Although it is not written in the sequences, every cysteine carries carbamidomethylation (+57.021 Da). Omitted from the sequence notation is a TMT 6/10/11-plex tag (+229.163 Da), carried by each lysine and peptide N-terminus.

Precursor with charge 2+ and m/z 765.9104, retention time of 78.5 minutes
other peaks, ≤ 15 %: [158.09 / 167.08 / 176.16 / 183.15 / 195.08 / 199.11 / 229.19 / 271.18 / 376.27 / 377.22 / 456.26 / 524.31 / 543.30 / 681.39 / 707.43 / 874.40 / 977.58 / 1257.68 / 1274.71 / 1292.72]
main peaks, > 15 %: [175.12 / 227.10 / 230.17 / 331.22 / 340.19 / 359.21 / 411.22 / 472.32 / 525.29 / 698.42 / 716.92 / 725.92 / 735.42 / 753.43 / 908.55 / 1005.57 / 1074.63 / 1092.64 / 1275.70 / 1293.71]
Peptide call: EPS(+79.97)PLPELALR (99%)
Calculated monoisotopic mass: 1529.8058 Da
Share of listed intensity explained: 71%
Backbone bonds with an ion: 6 of 10
Source protein: T-box transcription factor TBX2 (TBX2, Q13207)
Observed mass: 1529.806 Da
Fragment matches:
ion	m/z
y1-NH3	158.09
y1	175.12
int PE-CO	199.11
int PE	227.10
tag ion	230.17
y2-NH3	271.18
a1	331.22
int LPE	340.19
b1	359.21
int PELA	411.22
b2	456.26
y4	472.32
int PELAL	524.31
b3-H3PO4	525.29
y6-NH3	681.39
y6	698.42
parent-H3PO4^2+	716.92
b5-H3PO4	735.42
y8	908.55
y9-H3PO4	977.58
y10-H3PO4	1074.63

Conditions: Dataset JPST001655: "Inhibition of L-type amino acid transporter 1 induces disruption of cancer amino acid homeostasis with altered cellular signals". The sample is from Homo sapiens. Recorded for this sample: material: biliary tract cancer cells; strain: KKU-055; time: 30 min; extract: Fe(III)-IMAC phosphopeptide enrichment. Protein cleavage by trypsin. These spectra were measured on Q Exactive.